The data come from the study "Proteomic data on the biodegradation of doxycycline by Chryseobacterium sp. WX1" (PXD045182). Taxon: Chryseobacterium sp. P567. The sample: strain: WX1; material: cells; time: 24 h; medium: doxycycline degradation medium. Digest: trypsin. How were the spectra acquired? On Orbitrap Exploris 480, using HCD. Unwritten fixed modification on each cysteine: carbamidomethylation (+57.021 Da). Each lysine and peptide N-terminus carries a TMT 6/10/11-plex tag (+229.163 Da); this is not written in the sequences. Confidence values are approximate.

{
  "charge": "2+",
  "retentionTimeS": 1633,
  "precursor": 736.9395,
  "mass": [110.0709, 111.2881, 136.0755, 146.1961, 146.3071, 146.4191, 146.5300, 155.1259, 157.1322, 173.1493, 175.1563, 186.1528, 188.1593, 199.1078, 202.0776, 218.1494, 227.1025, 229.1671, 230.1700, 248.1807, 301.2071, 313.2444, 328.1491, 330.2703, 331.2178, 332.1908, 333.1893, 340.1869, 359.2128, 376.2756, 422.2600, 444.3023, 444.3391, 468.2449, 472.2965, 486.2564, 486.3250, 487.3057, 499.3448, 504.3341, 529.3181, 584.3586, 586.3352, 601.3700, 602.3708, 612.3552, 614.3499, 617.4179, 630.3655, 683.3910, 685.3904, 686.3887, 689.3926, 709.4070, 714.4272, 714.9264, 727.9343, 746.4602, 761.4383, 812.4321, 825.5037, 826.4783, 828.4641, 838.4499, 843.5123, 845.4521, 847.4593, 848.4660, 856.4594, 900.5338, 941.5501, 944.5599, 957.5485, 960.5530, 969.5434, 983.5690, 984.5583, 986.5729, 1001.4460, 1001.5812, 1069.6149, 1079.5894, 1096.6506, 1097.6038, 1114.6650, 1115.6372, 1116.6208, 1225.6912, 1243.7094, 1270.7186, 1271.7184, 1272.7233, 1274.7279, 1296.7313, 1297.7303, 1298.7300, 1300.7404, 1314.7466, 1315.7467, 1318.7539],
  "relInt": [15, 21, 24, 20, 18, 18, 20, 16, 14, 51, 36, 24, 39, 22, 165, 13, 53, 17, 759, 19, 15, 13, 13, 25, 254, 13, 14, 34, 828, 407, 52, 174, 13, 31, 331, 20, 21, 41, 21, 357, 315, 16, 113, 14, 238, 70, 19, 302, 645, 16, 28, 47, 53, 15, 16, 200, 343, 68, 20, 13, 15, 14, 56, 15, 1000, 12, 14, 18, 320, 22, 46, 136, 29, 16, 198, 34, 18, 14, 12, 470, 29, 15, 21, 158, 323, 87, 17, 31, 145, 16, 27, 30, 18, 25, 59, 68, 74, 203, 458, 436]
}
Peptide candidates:
- EIGTPEIQK, firm, 99%
Mass error: -0.5 ppm
Matched intensity: 73%
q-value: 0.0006
Protein match: beta-N-acetylhexosaminidase (EU348_08710, A0A411DLK2)
Neutral mass: 1471.864 Da
Residues whose order the peaks leave open: none
Assignments:
199.11 internal-TP
227.10 internal-PE
230.17 tag ion
328.15 internal-TPE
331.22 a1
340.19 internal-PEI
359.21 b1
376.28 y1
422.26 y5++
444.30 a2
468.24 internal-PEIQ
472.30 b2
486.33 y2-H2O
487.31 y2-NH3
504.33 y2
529.32 b3
602.37 a4
612.36 b4-H2O
617.42 y3
630.37 b4
709.41 b5-H2O
727.93 p-H2O++
746.46 y4
825.50 y5-H2O
828.46 a6
838.45 b6-H2O
843.51 y5
856.46 b6
941.55 a7
944.56 y6
969.54 b7
983.57 y7-H2O
984.56 y7-NH3
1001.58 y7
1069.61 a8
1079.59 b8-H2O
1096.65 y8-H2O
1097.60 b8
1114.67 y8